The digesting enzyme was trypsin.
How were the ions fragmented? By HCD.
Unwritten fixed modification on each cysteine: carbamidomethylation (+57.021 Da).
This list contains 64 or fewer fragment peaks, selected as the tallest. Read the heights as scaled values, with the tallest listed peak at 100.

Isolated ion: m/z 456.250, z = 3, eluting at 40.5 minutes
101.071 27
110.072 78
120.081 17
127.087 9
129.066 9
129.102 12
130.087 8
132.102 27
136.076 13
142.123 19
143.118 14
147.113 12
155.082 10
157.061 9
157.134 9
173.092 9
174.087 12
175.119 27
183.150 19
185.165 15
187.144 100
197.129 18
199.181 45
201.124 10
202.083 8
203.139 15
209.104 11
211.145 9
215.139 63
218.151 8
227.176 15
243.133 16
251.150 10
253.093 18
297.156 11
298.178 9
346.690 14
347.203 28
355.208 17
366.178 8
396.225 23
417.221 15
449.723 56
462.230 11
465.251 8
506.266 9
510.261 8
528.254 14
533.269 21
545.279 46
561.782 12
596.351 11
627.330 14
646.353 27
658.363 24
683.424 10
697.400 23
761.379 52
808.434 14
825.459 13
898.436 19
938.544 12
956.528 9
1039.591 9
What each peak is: 110.072 (immonium H) | 175.119 (y1) | 199.181 (a2) | 227.176 (b2) | 347.203 (y3) | 366.178 (internal IHD) | 449.723 (y8(2+)) | 462.230 (y4) | 506.266 (y9(2+)) | 533.269 (y5) | 561.782 (y10-18(2+)) | 627.330 (y11(2+)) | 646.353 (y6) | 761.379 (y7) | 898.436 (y8)
Match: ILEIHDLADTAR
Chance of being right: 99%
Molecular formula: C59H99N17O20
Bonds covered: 10 of 11
Precursor neutral mass: 1365.728 Da
Likely also present: ITLTLQTLQHAK (3+), giving 147.113 (y1) | 215.139 (b2) | 218.151 (y2) | 355.208 (y3) | 596.351 (y5) | 697.400 (y6) | 825.459 (y7) | 938.544 (y8) | 1039.591 (y9)